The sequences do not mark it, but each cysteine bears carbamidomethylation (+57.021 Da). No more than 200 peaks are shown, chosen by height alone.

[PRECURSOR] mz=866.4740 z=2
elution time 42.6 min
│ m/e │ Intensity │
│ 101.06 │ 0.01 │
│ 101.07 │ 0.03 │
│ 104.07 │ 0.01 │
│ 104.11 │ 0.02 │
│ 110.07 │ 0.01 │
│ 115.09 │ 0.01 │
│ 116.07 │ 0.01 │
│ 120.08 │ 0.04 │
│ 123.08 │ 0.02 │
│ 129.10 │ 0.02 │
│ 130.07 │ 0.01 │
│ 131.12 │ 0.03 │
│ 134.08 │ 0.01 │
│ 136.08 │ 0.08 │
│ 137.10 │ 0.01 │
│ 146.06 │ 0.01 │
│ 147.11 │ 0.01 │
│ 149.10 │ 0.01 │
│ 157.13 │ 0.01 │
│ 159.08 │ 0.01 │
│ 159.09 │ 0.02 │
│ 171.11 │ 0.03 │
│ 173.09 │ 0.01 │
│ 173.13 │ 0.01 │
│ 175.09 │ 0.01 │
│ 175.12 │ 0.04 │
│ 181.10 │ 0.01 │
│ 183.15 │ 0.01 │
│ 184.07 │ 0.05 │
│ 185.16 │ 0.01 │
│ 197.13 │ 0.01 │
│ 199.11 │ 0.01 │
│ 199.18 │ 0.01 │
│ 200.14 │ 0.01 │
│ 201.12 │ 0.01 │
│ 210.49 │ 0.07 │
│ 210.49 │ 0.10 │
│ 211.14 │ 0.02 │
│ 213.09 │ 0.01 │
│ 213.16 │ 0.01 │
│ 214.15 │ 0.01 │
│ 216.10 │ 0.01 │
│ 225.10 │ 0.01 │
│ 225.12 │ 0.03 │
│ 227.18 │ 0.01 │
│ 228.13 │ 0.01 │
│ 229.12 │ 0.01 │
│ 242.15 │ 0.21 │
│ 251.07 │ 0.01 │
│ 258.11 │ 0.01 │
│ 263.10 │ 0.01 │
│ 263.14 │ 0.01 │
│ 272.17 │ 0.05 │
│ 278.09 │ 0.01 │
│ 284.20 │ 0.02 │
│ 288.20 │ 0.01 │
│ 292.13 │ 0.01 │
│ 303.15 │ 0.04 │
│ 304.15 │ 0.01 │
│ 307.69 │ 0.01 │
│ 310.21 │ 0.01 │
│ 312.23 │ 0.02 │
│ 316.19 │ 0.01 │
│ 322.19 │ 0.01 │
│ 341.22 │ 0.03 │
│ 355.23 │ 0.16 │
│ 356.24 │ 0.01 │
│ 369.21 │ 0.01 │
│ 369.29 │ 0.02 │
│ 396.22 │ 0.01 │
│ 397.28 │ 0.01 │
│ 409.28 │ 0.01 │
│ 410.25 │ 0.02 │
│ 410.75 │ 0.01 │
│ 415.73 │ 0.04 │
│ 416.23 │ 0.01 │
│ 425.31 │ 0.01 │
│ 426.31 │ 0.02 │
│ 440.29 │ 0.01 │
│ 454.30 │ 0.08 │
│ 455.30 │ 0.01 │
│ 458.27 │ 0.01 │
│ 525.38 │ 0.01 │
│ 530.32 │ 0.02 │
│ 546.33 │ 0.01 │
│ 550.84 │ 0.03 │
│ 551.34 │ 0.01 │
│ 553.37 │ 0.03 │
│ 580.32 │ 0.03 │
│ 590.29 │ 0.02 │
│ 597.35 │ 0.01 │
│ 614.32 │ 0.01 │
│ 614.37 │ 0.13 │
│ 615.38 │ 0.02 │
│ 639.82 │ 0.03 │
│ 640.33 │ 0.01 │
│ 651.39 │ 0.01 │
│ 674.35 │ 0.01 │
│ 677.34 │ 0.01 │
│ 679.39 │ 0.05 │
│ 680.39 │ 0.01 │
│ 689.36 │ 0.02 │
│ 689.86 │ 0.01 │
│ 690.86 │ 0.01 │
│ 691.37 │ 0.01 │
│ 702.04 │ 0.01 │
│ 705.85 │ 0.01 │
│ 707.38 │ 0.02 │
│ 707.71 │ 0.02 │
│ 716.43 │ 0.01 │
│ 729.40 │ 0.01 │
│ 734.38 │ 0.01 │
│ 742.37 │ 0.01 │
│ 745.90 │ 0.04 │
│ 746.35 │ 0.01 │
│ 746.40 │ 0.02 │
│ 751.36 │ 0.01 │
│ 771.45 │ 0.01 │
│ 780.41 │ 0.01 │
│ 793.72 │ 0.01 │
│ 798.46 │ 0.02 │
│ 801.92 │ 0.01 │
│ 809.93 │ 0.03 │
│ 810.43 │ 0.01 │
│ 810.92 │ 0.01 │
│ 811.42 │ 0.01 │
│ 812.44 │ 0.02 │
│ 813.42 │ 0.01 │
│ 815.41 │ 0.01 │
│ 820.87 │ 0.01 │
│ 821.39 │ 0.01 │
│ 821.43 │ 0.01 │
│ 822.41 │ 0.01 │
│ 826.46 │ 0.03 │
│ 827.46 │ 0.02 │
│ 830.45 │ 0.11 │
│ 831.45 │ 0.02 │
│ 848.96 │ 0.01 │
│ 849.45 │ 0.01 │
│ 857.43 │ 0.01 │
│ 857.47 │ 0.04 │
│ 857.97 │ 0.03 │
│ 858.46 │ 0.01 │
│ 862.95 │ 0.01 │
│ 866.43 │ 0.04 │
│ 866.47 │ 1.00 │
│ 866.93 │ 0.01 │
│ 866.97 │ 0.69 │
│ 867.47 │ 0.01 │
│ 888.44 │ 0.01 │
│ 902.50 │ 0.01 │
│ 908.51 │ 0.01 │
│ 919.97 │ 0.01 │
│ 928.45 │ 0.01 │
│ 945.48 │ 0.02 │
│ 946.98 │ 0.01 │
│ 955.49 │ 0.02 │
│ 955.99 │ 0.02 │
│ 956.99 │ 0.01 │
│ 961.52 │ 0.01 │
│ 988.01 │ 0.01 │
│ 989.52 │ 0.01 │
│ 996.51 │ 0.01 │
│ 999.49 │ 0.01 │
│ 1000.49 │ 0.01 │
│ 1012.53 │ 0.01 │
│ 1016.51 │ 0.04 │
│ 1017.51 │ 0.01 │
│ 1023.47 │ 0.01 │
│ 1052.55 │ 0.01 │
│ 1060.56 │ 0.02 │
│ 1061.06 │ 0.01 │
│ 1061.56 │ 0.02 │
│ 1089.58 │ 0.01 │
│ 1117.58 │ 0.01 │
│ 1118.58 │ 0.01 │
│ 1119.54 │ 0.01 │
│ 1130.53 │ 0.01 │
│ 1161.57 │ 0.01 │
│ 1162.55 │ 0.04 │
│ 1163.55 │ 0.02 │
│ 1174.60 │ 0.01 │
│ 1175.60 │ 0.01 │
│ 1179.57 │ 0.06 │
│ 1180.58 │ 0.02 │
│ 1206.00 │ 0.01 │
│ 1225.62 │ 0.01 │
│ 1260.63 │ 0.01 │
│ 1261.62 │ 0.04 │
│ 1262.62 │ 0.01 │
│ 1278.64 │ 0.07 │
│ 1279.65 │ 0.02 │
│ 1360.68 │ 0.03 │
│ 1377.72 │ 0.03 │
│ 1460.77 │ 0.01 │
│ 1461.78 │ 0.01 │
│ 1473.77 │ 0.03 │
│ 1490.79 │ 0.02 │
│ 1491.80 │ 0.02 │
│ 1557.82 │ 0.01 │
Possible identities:
1) LQLVVYADTDSVRPR	99%
PTMs: none; Formula: C76H126N22O24; Calculated mass: 1730.9315 Da; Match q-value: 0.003; Observed mass: 1730.933 Da; Stretches of unproven order: S11-R13
Peaks accounted for: 101.07: imm Q | 136.08: imm Y | 175.12: y1 | 185.16: int(LV-CO) | 213.16: int(LV) | 214.15: a2 | 225.12: b2-NH3 | 242.15: b2 | 263.14: int(VY) | 272.17: y2 | 312.23: int(LVV) | 341.22: int(QLV) | 355.23: b3 | 356.24: b3 isotope | 415.73: y7^2+ | 416.23: y7^2+ isotope | 426.31: a4 | 440.29: int(QLVV) | 454.30: b4 | 455.30: b4 isotope | 525.38: a5 | 553.37: b5 | 590.29: y10^2+ | 597.35: y5-NH3 | 614.37: y5 | 615.38: y5 isotope | 639.82: y11^2+ | 640.33: y11^2+ isotope | 689.36: y12^2+ | 689.86: y12^2+ isotope | 716.43: b6 | 729.40: y6 | 745.90: y13^2+ | 746.40: y13^2+ isotope | 809.93: y14^2+ | 810.43: y14^2+ isotope | 812.44: y7-H2O | 813.42: y7-NH3 | 830.45: y7 | 831.45: y7 isotope | 857.47: prec-H2O^2+ | 857.97: prec-H2O^2+ isotope | 866.47: prec^2+ | 866.97: prec^2+ isotope | 867.47: prec^2+ 2nd isotope | 902.50: b8 | 928.45: y8-NH3 | 945.48: y8 | 999.49: y9-NH3 | 1000.49: y9-NH3 isotope | 1016.51: y9 | 1017.51: y9 isotope | 1118.58: b10 | 1161.57: y10-H2O | 1162.55: y10-NH3 | 1163.55: y10-NH3 isotope | 1179.57: y10 | 1180.58: y10 isotope | 1260.63: y11-H2O | 1261.62: y11-NH3 | 1262.62: y11-NH3 isotope | 1278.64: y11 | 1279.65: y11 isotope | 1360.68: y12-NH3 | 1377.72: y12 | 1460.77: b13 | 1461.78: b13 isotope | 1473.77: y13-NH3 | 1490.79: y13 | 1491.80: y13 isotope | 1557.82: b14

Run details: Conditions of this sample: material: paint reconstruction (mock-up). Proteins were cut into peptides with trypsin. How were the ions fragmented? By HCD.